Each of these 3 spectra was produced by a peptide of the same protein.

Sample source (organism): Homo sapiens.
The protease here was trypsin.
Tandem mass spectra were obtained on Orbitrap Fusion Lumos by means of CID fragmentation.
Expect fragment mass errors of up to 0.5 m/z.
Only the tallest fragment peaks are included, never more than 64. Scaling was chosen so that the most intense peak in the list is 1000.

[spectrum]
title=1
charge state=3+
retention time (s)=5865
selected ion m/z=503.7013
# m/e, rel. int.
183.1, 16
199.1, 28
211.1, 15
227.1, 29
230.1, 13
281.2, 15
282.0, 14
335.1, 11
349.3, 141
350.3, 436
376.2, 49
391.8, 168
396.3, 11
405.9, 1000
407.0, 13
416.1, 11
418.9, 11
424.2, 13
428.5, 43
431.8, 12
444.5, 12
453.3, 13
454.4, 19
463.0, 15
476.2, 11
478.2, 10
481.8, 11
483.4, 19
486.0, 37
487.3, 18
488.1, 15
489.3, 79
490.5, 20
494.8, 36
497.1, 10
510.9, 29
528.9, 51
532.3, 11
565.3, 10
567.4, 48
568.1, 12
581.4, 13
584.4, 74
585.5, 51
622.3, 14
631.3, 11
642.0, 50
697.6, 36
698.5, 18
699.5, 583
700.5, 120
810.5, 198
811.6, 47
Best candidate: IILLK[+229.1629]PIIK[+229.1629]
ID confidence: 99%
Peak assignments: 405.9: b5^2, 699.5: y4, 350.3: y4^2, 810.5: b5, 700.5: y4 iso1, 489.3: y2, 584.4: y3-H2O, 528.9: y5^2, 642.0: y7^2, 376.2: y1, 567.4: b8^2, 811.6: b5 iso1, 510.9: b7^2, 227.1: b2, 199.1: a2, 490.5: y2 iso1

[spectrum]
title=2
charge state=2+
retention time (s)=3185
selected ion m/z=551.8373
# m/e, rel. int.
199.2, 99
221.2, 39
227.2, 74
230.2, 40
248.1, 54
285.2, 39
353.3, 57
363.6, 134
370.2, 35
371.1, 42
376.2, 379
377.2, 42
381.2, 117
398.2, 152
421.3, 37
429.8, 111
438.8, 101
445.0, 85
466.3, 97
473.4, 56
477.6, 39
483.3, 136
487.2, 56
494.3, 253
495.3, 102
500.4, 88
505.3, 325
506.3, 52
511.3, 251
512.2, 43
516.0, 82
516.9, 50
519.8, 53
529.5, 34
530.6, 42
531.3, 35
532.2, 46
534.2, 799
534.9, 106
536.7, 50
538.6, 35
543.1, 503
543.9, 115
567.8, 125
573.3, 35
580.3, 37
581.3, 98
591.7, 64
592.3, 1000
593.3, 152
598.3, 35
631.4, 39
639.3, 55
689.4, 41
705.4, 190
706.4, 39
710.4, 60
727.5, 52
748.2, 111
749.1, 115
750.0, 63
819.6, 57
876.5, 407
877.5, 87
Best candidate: LIGNLSEK[+229.1629]
ID confidence: 99%
Peak assignments: 592.3: y3, 543.1: precursor-H2O^2, 876.5: y6, 376.2: y1, 505.3: y2, 494.3: b5-NH3, 511.3: b5, 705.4: y4, 398.2: b4, 593.3: y3 iso1, 483.3: a5, 381.2: b4-NH3, 429.8: y6-H2O^2, 495.3: b5-NH3 iso1, 438.8: y6^2, 199.2: a2, 581.3: b6-NH3, 877.5: y6 iso1, 227.2: b2, 710.4: b7-NH3, 819.6: y5, 353.3: y4^2, 506.3: y2 iso1, 727.5: b7, 512.2: b5 iso1, 377.2: y1 iso1, 706.4: y4 iso1, 580.3: b6-H2O, 598.3: b6

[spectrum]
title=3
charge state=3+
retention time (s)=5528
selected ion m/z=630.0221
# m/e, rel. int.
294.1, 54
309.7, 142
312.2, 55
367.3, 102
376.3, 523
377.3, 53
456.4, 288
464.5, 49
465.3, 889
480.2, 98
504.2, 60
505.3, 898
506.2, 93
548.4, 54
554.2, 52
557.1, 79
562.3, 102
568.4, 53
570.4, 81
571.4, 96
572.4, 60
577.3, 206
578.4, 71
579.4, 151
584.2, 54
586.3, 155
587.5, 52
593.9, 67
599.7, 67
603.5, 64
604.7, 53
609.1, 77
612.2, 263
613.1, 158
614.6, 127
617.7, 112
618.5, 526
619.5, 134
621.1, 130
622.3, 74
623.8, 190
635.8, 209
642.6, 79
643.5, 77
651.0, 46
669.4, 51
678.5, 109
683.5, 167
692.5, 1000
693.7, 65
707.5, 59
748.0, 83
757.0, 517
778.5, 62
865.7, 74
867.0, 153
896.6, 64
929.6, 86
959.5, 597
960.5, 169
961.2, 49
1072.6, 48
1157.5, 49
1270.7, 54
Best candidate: FGQYAGHVVPTILEK[+229.1629]
ID confidence: 99%
Peak assignments: 692.5: b13^2, 505.3: y2, 465.3: y11^3 or y6^2, 959.5: b9, 618.5: y3, 376.3: y1, 757.0: b14^2, 635.8: b12^2, 960.5: b9 iso1, 683.5: b13-H2O^2, 579.4: b11^2, 309.7: y3^2, 619.5: y3 iso1, 562.3: y13^3, 480.2: b9^2, 506.2: y2 iso1, 929.6: y6, 748.0: b14-H2O^2, 570.4: b11-H2O^2, 778.5: y12^2, 1270.7: b12, 377.3: y1 iso1, 1157.5: b11

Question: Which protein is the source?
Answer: Cytoskeleton-associated protein 5 (CKAP5, Q14008).